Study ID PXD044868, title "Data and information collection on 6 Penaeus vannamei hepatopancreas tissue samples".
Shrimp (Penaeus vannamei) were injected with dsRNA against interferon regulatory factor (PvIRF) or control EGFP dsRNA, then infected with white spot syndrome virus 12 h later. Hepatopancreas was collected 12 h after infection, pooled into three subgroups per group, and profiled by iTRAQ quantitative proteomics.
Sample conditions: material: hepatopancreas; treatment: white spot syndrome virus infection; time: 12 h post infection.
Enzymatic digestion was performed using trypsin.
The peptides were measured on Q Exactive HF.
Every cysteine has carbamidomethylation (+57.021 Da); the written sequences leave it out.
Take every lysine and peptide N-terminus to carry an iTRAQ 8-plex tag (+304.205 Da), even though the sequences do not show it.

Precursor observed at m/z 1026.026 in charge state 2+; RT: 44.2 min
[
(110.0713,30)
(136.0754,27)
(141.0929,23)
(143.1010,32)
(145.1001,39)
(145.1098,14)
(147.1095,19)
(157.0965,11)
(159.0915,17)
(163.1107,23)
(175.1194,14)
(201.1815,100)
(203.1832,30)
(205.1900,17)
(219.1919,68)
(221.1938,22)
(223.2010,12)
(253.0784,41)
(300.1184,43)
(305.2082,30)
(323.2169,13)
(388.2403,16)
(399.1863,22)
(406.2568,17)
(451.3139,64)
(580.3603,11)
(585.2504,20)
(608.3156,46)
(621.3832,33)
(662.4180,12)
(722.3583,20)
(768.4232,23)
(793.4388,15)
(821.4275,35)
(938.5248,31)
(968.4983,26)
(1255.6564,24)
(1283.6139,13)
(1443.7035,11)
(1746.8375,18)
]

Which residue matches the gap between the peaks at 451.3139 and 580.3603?
The two peaks differ by 129.0464; this matches glutamate (E), residue mass 129.0426.

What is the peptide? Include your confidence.
1. TSDGGVFWEGMEK (almost certain, 99%)

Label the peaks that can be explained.
immonium W (159.0915), intact tag (305.2082), b(1) (406.2568), y(1) (451.3139), y(2) (580.3603), b(3) (608.3156), b(5) (722.3583), y(4) (768.4232), b(6) (821.4275), b(7) (968.4983), b(9) (1283.6139), y(10) (1443.7035)

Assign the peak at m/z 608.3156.
The peak at m/z 608.3156 is the ion b(3), which here means the first 3 residues (TSD), charge 1+.

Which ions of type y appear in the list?
y1, y2, y4 and y10.